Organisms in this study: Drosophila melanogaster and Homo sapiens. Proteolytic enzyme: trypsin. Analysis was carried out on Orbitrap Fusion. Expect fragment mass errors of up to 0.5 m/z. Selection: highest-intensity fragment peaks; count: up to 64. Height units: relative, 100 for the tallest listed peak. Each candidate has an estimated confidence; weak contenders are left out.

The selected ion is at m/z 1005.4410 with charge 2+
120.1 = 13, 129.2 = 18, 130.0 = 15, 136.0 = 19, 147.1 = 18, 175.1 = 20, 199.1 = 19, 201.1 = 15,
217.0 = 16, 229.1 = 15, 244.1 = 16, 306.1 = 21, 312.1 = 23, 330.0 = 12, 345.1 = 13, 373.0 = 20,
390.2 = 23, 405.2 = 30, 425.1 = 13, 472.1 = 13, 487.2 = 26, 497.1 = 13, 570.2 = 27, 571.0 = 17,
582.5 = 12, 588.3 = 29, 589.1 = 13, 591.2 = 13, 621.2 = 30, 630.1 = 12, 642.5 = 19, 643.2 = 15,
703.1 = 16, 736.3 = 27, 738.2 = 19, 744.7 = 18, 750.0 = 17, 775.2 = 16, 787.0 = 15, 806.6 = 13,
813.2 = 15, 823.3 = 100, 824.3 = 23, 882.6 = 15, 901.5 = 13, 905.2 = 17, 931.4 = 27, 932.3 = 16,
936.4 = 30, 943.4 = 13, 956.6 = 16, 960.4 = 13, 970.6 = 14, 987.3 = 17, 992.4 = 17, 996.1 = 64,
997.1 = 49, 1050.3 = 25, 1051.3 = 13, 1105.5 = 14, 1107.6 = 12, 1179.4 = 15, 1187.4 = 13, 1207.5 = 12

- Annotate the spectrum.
  y1 +R 175.1 | y2 +M 306.1 | y3 +V 405.2 | y5 +SE 621.2 | y6 +D 736.3 | y7 +S 823.3 | y8 +I 936.4 | y9 +N 1050.3 | y10 +E 1179.4 | b4 487.2 | b5 +T 588.3 | b8 +QDE 960.4 | b10 +NI 1187.4 | b5-H2O 570.2 | b7-H2O 813.2 | b8-NH3 943.4 | p-H2O^2 996.1 | imm. F 120.1 | b5 13C 589.1 | y7 13C 824.3 | y9 13C 1051.3

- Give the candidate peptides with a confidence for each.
  [Gln->pyro-Glu]-QFLDTQDENISDSEVMR, confident, 99%

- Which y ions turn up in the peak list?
  y1, y2, y3, y5, y6, y7, y8, y9 and y10.

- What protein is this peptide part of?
  Serrate RNA effector molecule homolog (Ars2, Q9V9K7, Drosophila melanogaster), residues 160 to 176.